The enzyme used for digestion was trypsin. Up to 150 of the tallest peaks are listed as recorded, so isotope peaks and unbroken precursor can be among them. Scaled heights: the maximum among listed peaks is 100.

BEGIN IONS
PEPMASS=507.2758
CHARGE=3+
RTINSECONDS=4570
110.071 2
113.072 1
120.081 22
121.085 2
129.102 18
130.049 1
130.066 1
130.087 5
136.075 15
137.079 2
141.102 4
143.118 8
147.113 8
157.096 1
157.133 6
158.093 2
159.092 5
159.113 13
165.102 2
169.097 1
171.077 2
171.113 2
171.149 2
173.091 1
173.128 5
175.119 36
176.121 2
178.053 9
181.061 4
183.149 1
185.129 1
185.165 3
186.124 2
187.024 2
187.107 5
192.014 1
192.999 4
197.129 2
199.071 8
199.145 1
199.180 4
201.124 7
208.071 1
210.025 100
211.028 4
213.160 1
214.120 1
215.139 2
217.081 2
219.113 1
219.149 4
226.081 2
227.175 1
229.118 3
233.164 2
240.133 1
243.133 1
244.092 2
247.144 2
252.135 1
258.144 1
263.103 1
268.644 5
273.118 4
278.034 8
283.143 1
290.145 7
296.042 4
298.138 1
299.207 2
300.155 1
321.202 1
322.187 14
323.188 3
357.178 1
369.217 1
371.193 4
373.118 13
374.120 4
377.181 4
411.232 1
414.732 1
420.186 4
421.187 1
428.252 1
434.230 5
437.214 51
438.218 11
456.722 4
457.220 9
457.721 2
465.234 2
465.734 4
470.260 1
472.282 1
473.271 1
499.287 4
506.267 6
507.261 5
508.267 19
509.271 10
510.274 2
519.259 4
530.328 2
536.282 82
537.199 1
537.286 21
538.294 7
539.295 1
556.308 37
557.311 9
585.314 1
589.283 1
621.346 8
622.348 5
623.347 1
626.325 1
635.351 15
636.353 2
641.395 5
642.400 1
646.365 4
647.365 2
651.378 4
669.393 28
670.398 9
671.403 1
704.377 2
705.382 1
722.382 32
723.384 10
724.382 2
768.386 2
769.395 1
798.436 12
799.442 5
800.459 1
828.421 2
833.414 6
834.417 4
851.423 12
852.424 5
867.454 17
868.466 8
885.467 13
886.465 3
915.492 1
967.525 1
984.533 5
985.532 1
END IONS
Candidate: KAVEAGIESVVFDR [0.99]
PTMs: none; Theoretical neutral mass: 1518.8042 Da; Share of listed intensity explained: 60%; Cleavages seen: 11 of 13; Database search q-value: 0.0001
Peak identities: 175.119 [y1 +R], 290.145 [y2 +D], 437.214 [y3 +F], 219.113 [y3^2], 536.282 [y4 +V], 268.644 [y4^2], 635.351 [y5 +V], 722.382 [y6 +S], 851.423 [y7 +E], 299.207 [b3 +KAV], 428.252 [b4 +E], 499.287 [b5 +A], 556.308 [b6 +G], 669.393 [b7 +I], 798.436 [b8 +E], 885.467 [b9 +S], 984.533 [b10 +V], 158.093 [y1-NH3], 273.118 [y2-NH3], 420.186 [y3-NH3], 519.259 [y4-NH3], 704.377 [y6-H2O], 833.414 [y7-H2O], 141.102 [b3-H2O^2], 651.378 [b7-H2O], 867.454 [b9-H2O], 434.230 [b9-H2O^2], 641.395 [a7], 143.118 [int. AV-CO], 159.113 [int. SV-CO], 169.097 [int. SV-H2O], 171.113 [int. AV], 171.149 [int. VV-CO], 187.107 [int. SV], 199.071 [int. ES-H2O], 199.145 [int. VV], 201.124 [int. VE-CO], 215.139 [int. IE-CO], 217.081 [int. ES], 219.149 [int. VF-CO], 229.118 [int. VE], 243.133 [int. IE], 247.144 [int. VF], 263.103 [int. FD], 300.155 [int. AVE], 357.178 [int. VEAG], 371.193 [int. AVEA], 120.081 [immonium F], 121.085 [immonium F 13C], 176.121 [y1 13C], 421.187 [y3-NH3 13C], 438.218 [y3 13C], 537.286 [y4 13C], 538.294 [y4 13C2], 539.295 [y4 13C3], 557.311 [b6 13C], 636.353 [y5 13C], 642.400 [a7 13C], 670.398 [b7 13C], 671.403 [b7 13C2], 705.382 [y6-H2O 13C], 723.384 [y6 13C], 724.382 [y6 13C2], 799.442 [b8 13C], 834.417 [y7-H2O 13C], 852.424 [y7 13C], 886.465 [b9 13C], 985.532 [b10 13C]